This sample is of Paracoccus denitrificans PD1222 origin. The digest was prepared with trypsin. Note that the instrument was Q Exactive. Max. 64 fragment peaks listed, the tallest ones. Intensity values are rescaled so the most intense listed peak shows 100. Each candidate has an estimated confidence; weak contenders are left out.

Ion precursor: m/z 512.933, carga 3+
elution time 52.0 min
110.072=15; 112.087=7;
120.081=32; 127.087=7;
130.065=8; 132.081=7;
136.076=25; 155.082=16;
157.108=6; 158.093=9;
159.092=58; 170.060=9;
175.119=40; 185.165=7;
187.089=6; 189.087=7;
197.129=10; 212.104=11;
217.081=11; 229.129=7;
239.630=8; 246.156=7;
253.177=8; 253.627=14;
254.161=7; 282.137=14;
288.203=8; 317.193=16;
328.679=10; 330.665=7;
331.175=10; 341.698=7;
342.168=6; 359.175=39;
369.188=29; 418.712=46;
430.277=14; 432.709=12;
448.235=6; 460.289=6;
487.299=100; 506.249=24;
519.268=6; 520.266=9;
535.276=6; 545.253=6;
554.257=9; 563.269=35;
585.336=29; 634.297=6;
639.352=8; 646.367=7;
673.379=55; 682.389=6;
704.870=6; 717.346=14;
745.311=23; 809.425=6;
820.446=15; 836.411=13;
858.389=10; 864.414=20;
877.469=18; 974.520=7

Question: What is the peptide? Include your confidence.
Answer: RPDHGPGFWGLAAR
Confidence: 99%
Other contenders: nothing close

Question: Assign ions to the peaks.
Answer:
m/z 175.119: y1
m/z 246.156: y2
m/z 317.193: y3
m/z 430.277: y4
m/z 487.299: y5
m/z 673.379: y6
m/z 820.446: y7
m/z 877.469: y8
m/z 974.520: y9
m/z 254.161: b2
m/z 369.188: b3
m/z 506.249: b4
m/z 253.627: b4 2+
m/z 563.269: b5
m/z 282.137: b5 2+
m/z 330.665: b6 2+
m/z 717.346: b7
m/z 359.175: b7 2+
m/z 864.414: b8
m/z 432.709: b8 2+
m/z 554.257: b10 2+
m/z 157.108: y1-H2O
m/z 158.093: y1-NH3
m/z 229.129: y2-NH3
m/z 328.679: y6-NH3 2+
m/z 545.253: b5-H2O
m/z 535.276: a5
m/z 836.411: a8
m/z 127.087: int(GP-CO)
m/z 155.082: int(GP)
m/z 212.104: int(GPG)
m/z 110.072: immonium H
m/z 112.087: immonium R-NH3
m/z 120.081: immonium F
m/z 159.092: immonium W

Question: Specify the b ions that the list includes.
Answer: b2, b3, b4, b5, b6, b7, b8 and b10.

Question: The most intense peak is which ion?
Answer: The peak at m/z 487.299 is the ion y5, which here means the last 5 residues (GLAAR), charge 1+.

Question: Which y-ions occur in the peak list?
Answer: y1, y2, y3, y4, y5, y6, y7, y8 and y9.

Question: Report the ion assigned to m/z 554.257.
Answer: That's b10 2+ at m/z 554.257, in other words the first 10 residues (RPDHGPGFWG), charge 2+.